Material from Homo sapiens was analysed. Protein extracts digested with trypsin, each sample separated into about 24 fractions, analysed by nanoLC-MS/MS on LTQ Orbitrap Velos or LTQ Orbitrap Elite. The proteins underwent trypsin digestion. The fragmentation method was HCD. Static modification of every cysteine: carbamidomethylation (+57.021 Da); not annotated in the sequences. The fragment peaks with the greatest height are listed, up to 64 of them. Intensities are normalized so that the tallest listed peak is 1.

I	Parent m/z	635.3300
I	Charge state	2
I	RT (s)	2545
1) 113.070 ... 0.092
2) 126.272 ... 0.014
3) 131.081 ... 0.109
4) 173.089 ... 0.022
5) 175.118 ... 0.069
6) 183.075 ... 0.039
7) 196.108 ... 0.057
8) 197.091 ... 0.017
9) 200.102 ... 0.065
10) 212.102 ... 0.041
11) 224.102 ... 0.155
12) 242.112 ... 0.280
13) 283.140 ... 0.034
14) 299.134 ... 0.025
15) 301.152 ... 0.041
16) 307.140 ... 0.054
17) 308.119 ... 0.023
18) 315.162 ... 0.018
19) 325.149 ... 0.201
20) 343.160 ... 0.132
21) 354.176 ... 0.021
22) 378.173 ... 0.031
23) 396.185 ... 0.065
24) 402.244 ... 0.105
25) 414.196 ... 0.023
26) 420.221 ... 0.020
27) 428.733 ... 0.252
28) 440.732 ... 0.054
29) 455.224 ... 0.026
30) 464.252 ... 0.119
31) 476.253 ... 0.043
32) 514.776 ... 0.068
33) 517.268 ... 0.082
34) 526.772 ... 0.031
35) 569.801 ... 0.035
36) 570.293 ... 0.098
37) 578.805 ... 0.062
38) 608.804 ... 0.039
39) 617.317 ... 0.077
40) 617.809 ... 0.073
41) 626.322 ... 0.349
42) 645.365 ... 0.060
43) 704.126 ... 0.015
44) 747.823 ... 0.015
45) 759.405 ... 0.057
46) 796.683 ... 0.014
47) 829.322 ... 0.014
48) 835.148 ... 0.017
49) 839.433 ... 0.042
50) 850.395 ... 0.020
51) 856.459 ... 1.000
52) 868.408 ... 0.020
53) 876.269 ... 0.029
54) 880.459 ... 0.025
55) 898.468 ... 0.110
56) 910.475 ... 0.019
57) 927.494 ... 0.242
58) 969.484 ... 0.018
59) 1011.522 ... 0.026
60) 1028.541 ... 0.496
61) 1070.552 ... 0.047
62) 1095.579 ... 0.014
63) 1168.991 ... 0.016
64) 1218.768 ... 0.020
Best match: [Acetyl]-AQTAPNKDVQR (99%)
Elemental formula: C52H88N18O19 | Monoisotopic mass: 1268.6473 Da | Mass error: -1.5 ppm | Matched intensity: 77% | Bond coverage: 9 of 10 | From protein: Alanine--tRNA ligase, cytoplasmic (AARS1, P49588) | Location: 783-793 | Taxon: Homo sapiens | Observed mass: 1268.645 Da | Residues whose order the peaks leave open: V9-Q10
Identified fragments: 175.118 y1, 212.102 PN internal, 224.102 b2-18, 242.112 b2, 283.140 APN internal, 301.152 QTA internal, 315.162 a3, 325.149 b3-18, 343.160 b3, 396.185 b4-18, 402.244 y3, 414.196 b4, 420.221 y7-17(2+), 428.733 y7(2+), 455.224 PNKD internal, 464.252 y8(2+), 514.776 y9(2+), 517.268 y4, 569.801 y10-18(2+), 570.293 y10-17(2+), 578.805 y10(2+), 626.322 precursor-18(2+), 645.365 y5, 759.405 y6, 839.433 y7-17, 850.395 b8-18, 856.459 y7, 868.408 b8, 910.475 y8-17, 927.494 y8, 1011.522 y9-17, 1028.541 y9